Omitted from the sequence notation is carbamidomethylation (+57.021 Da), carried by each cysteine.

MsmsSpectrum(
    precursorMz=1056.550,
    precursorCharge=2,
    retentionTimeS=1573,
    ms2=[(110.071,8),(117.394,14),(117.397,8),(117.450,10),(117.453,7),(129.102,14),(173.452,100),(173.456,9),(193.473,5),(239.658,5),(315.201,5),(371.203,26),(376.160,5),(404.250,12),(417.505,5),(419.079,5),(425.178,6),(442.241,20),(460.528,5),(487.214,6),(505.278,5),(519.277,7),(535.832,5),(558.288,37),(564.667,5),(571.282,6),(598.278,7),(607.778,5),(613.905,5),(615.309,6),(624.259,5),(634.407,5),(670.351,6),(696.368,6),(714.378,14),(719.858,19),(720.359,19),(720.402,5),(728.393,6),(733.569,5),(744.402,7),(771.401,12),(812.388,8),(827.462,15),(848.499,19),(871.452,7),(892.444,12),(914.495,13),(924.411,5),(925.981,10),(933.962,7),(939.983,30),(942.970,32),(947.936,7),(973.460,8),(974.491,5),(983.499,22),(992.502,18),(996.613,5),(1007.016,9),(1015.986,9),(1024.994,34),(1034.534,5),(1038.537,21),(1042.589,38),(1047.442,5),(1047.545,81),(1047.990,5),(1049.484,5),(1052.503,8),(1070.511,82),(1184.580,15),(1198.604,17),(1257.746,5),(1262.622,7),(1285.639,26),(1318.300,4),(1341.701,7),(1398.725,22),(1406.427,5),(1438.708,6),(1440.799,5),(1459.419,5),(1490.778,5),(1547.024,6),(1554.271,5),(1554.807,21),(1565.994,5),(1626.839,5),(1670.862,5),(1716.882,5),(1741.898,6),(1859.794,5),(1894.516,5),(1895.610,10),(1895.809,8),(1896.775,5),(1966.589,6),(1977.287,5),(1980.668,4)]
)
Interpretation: VKTNDGVLSKPSDTVEAHSK
Probability: 99%
PTMs: none
Chemical formula: C89H150N26O33
Monoisotopic mass: 2111.0859 Da
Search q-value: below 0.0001
Source protein: Fibronectin domain-containing lipoprotein (SMUL_0845, A0AA86AM29)
Measured neutral mass: 2111.085 Da
Residues whose order the peaks leave open: N4-D5, S12-D13
Labelled peaks:
371.203  y(3)+
442.241  y(4)+
571.282  y(5)+
670.351  y(6)+
771.401  y(7)+
973.460  y(9)+
1070.511  y(10)+
1198.604  y(11)+
1285.639  y(12)+
1398.725  y(13)+
1554.807  y(15)+
892.444  y(17)++
942.970  y(18)++
1007.016  y(19)++
558.288  b(5)+
615.309  b(6)+
714.378  b(7)+
827.462  b(8)+
914.495  b(9)+
1042.589  b(10)+
1341.701  b(13)+
1670.862  b(16)+
1741.898  b(17)+
871.452  b(17)++
939.983  b(18)++
983.499  b(19)++
129.102  y(1)-H2O+
1052.503  y(10)-H2O+
933.962  y(18)-H2O++
598.278  b(6)-NH3+
696.368  b(7)-H2O+
974.491  b(19)-H2O++
1047.545  precursor-H2O++
425.178  internal-EAHS
110.071  immonium H

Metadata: The study covers Sulfurospirillum multivorans and Sulfurospirillum cavolei NBRC 109482. Conditions of this sample: material: cells; extract: crude extract, short SDS gel cleanup. Protein digestion was performed with trypsin. Fragmentation was carried out by HCD, with Orbitrap Fusion as the instrument.